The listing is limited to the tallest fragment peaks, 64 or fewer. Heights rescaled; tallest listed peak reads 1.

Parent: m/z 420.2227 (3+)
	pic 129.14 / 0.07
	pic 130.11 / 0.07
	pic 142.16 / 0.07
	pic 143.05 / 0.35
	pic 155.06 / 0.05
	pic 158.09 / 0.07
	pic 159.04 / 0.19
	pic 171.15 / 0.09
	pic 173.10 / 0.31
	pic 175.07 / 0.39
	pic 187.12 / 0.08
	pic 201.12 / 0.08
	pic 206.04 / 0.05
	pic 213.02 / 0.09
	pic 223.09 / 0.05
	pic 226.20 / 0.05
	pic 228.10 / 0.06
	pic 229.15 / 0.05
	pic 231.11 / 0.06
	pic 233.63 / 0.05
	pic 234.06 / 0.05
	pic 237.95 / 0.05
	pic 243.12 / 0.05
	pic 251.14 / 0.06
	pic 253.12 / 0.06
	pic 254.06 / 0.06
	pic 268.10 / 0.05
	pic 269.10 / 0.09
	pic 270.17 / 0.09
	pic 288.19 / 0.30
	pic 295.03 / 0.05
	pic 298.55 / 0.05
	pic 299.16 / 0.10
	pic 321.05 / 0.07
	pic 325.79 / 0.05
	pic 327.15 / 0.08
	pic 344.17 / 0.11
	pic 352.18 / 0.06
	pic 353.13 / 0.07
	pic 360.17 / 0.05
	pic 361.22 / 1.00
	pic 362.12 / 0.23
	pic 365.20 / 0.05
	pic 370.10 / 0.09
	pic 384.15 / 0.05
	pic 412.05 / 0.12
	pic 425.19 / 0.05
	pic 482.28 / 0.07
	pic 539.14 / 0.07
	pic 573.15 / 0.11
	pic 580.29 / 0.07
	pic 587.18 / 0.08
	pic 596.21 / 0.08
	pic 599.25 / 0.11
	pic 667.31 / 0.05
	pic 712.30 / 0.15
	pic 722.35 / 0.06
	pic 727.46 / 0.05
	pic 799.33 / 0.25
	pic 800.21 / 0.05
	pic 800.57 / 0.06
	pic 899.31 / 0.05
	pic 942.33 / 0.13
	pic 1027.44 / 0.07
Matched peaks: y(1) +R (175.07); y(2) +W (361.22); y(4) +PD (573.15); y(5)^2 +R (365.20); y(9)^2 (580.29); b(2) +VS (187.12); b(4)^2 +IT (201.12); y(1)-NH3 (158.09); y(5)-NH3 (712.30); y(7)-NH3 (942.33); y(2)-NH3 or b(6)^2 (344.17); Imm-W (159.04); y(2) iso1 (362.12)
ID: VSITERPDWR, 98%
Elemental formula: C55H87N17O17; Mass error: -0.2 ppm; Matched intensity: 39%; Backbone bonds with an ion: 7 of 9; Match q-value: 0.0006; Species: Escherichia coli

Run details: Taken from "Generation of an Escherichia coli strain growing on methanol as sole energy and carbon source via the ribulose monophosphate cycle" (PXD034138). Derived from Escherichia coli. Cell pellets were lysed in 8 M urea by sonication, then reduced (TCEP), alkylated (iodoacetamide) and digested with trypsin. Peptides were desalted on C18 and analysed by nanoLC (M-Class, C18) on an Orbitrap Fusion Lumos. Conditions of this sample: material: cells. The proteins were cleaved with trypsin. Tandem mass spectra were obtained on Orbitrap Fusion Lumos. Fragment tolerance: 0.5 m/z.